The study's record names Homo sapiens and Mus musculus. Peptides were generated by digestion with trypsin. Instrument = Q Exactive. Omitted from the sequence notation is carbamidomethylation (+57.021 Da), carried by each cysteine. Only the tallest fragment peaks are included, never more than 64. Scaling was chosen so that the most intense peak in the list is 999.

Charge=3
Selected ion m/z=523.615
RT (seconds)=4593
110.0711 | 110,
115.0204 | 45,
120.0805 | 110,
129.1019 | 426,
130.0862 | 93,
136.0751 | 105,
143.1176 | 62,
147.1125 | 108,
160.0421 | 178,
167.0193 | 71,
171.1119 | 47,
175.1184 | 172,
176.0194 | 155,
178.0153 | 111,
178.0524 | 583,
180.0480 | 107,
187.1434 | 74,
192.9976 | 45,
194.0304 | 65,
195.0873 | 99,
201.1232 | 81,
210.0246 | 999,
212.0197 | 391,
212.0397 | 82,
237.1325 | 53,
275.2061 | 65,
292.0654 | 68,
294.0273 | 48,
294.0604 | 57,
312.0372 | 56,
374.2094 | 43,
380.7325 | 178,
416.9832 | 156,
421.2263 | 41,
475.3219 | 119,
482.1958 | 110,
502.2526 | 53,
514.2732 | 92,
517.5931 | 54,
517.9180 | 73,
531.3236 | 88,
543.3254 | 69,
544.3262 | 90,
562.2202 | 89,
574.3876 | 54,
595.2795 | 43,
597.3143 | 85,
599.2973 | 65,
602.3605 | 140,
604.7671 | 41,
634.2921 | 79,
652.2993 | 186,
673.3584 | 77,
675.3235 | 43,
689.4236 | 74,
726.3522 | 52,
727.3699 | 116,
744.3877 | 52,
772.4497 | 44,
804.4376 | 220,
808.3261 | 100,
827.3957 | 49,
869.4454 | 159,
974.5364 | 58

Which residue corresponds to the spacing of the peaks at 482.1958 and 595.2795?
The difference is 113.0837, which corresponds to leucine or isoleucine (L/I), residue mass 113.0841.

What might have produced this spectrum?
GHTGEIGLDDVSLKK
How sure: 99%

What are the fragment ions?
147.1125 → y1
275.2061 → y2
475.3219 → y4
574.3876 → y5
689.4236 → y6
804.4376 → y7
974.5364 → y9
544.3262 → y10++
195.0873 → b2
482.1958 → b5
595.2795 → b6
652.2993 → b7
129.1019 → y1-H2O
130.0862 → y1-NH3
634.2921 → b7-H2O
110.0711 → immonium H

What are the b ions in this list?
b2, b5, b6 and b7.

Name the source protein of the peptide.
Nephronectin (NPNT, Q6UXI9, Homo sapiens), residues 544 to 558.

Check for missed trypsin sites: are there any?
The count is 1, after K14.